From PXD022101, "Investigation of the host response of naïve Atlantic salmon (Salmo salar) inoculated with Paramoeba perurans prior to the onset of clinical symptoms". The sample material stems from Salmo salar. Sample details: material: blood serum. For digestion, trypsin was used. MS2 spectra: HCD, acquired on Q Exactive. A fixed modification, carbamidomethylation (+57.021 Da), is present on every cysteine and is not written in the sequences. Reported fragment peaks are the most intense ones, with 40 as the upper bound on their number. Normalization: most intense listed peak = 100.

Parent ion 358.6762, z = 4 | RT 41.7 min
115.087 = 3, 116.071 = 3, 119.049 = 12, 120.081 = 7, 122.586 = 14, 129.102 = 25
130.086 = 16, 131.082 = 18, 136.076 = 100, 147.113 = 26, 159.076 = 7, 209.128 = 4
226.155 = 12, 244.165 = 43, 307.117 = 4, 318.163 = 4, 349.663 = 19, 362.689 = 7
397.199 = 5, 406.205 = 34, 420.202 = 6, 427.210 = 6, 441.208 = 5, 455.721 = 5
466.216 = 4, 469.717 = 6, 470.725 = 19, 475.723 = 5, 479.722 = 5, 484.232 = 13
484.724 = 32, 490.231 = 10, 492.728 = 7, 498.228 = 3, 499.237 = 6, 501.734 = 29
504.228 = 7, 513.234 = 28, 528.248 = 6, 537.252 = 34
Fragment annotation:
  147.113 y1
  244.165 y2
  122.586 y2 2+
  159.076 b2
  129.102 y1-H2O
  130.086 y1-NH3
  226.155 y2-H2O
  307.117 y5-H2O 2+
  420.202 y7-H2O 2+
  470.725 y8-H2O 2+
  131.082 a2
  120.081 imm(F)
  136.076 imm(Y)
Candidate peptides:
1. SAAPFTLIEGYPK plus a calcium ion in place of two protons (+37.947 Da), site not determined 0.40
Measured neutral mass: 1430.676 Da